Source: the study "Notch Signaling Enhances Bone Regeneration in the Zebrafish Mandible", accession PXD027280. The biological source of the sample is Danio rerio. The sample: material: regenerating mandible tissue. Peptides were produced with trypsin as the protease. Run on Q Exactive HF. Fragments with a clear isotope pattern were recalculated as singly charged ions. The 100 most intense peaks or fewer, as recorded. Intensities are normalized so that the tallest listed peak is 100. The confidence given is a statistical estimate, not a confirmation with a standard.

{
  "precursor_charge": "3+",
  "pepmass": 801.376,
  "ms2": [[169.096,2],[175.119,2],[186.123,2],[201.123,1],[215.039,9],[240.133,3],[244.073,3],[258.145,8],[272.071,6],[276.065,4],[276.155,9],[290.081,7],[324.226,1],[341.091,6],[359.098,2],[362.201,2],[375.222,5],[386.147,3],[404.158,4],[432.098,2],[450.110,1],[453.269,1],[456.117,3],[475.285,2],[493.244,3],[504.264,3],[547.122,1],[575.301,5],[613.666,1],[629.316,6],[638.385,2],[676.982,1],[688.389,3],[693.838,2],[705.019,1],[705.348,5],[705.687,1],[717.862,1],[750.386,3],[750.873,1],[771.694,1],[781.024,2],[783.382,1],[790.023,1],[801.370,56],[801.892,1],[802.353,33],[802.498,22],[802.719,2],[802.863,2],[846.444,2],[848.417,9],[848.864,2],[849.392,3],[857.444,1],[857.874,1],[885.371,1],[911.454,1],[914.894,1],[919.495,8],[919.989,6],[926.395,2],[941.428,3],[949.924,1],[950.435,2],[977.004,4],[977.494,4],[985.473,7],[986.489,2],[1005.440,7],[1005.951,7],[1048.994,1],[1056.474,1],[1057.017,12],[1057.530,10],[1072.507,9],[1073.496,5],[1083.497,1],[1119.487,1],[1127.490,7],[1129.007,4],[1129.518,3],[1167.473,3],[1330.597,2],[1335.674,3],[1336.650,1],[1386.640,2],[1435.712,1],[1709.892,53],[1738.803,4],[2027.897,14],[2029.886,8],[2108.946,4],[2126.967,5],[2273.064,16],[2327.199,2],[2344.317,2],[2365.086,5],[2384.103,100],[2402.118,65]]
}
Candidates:
1) EC(cam)C(cam)DKPLLEK(cam)SHC(cam)IAEVEK (confidence 0.90)
Modified residues: carbamidomethylation on C2, carbamidomethylation on C3, carbamidomethylation on K10 and carbamidomethylation on C13
Formula: C99H164N28O35S3
Share of listed intensity explained: 56%
Cleavages seen: 16 of 18
From protein: Albumin (ALB, P02769)
Measured neutral mass: 2401.106 Da
Order not fixed by the main ion series: P6-L7, E18-K19
Fragment annotation: 2402.118: precursor+, 801.370: precursor+++, 1709.892: y14+, 2273.064: y18+, 2027.897: b16+, 1057.017: y17++, 276.155: y2+, 848.417: y7+, 1072.507: y9+, 919.495: y15++, 258.145: y2-H2O+, 1005.440: b16-H2O++, 290.081: b2+, 1127.490: b9-H2O+, 985.473: y8+, 272.071: b2-H2O+, 919.989: y15++ iso1, 629.316: y10++, 575.301: y5+, 375.222: y3+, 2126.967: b17+, 2108.946: b17-H2O+, 276.065: int(C(cam)D), 404.158: int(C(cam)DK), 977.004: y16++, 493.244: y8++, 941.428: b15-NH3++, 750.386: y12++, 688.389: y6+, 504.264: y4+, 848.864: b13-H2O++, 846.444: y14-H2O++, 1330.597: b10+, 638.385: int(PLLEK(cam)), 432.098: b3-H2O+, 693.838: y11++, 547.122: b4-H2O+, 1119.487: b18-H2O++, 705.019: y17+++, 857.874: b13++, 949.924: b15++, 450.110: b3+, 885.371: b7-H2O+, 453.269: int(PLLE), 324.226: int(PLL)